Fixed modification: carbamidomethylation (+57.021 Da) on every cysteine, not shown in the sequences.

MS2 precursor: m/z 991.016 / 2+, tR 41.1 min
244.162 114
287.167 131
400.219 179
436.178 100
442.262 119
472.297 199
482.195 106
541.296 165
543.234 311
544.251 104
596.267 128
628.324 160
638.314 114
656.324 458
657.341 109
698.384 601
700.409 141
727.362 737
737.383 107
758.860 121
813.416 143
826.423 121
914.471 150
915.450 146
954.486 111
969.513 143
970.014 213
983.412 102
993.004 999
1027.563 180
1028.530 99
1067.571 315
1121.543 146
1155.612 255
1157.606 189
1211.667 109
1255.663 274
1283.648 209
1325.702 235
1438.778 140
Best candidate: DAGEGLLAVQITDPEGK[Carbamyl]PK - possible or DAGEGLLAVQITDPEGKPK[Carbamyl] - unlikely
These differ only in where the modification sits.
Peak labels (best match): 244.16 (y2), 442.26 (VQIT internal), 472.30 (y4), 543.23 (b6), 638.31 (b7-H2O), 656.32 (b7), 698.38 (y6), 727.36 (b8), 813.42 (y7), 826.42 (b9), 914.47 (y8), 954.49 (b10), 1067.57 (b11), 1155.61 (y10), 1283.65 (b13), 1325.70 (y12), 1438.78 (y13)

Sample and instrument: Sample organism: Ovis aries. Protease used: trypsin. Instrument of acquisition: timsTOF Pro.